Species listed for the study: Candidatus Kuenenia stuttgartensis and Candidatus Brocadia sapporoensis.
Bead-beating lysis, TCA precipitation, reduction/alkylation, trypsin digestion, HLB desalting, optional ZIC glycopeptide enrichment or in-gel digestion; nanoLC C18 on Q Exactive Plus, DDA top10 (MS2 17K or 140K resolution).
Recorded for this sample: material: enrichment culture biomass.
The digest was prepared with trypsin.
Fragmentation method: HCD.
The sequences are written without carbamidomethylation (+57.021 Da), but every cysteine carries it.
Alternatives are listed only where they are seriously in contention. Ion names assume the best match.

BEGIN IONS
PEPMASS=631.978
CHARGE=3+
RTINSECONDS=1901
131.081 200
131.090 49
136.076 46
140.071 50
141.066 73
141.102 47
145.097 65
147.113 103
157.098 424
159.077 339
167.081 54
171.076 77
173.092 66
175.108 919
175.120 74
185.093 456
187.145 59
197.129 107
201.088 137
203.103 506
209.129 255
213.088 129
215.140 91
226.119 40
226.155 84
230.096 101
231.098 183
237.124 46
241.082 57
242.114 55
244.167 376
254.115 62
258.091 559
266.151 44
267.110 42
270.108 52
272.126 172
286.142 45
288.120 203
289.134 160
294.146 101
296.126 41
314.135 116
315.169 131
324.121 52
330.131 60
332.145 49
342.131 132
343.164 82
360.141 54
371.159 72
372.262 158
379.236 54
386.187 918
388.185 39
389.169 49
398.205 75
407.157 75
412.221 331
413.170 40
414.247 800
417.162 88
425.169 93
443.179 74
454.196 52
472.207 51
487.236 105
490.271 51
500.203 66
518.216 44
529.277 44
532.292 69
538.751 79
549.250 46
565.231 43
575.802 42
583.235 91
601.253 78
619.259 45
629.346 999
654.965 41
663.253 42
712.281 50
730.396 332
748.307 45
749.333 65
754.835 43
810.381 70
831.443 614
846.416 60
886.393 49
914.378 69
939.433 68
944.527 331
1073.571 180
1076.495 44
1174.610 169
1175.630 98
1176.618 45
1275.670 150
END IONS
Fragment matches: 629.346 (y5) | 175.108 (a2) | 386.187 (internal PCK) | 831.443 (y7) | 258.091 (internal PC) | 203.103 (b2) | 185.093 (b2-H2O) | 244.167 (y2) | 159.077 (internal SA) | 730.396 (y6) | 944.527 (y8) | 288.120 (internal SAE) | 131.081 (internal SA-CO) | 231.098 (internal ET) | 1073.571 (y9) | 272.126 (b3-H2O) | 1174.610 (y10) | 289.134 (internal CK) | 372.262 (y3) | 1275.670 (y11) | 201.088 (internal AE) | 342.131 (internal EET-H2O) | 213.088 (internal ET-H2O) | 314.135 (internal ETT-H2O) | 197.129 (internal IT-H2O) | 487.236 (internal TPCK) | 147.113 (y1) | 230.096 (internal PC-CO) | 215.140 (internal IT) | 417.162 (internal SAEE) | 226.155 (y2-H2O) | 343.164 (b4-H2O) | 601.253 (b6-H2O) | 141.066 (internal SA-H2O) | 532.292 (y4) | 173.092 (internal AE-CO) | 846.416 (y15^2) | 330.131 (internal AEE) | 187.145 (internal IT-CO) | 360.141 (internal EET) | 270.108 (internal SAE-H2O) | 472.207 (b5-H2O) | 332.145 (internal ETT) | 389.169 (internal TSAE) | 619.259 (b6)
Assignment: TTSAEETTEITTPCKPK
Conf.: firm, 99%
Next best: none found
Intensity explained: 68% | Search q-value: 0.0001 | Protein match: Exported protein (KsCSTR_20780, Q1Q2W2) | Protein positions: 300-316 | Species: Kuenenia stuttgartiensis | Neutral mass: 1892.912 Da | Residues the ladder does not order: S3-E6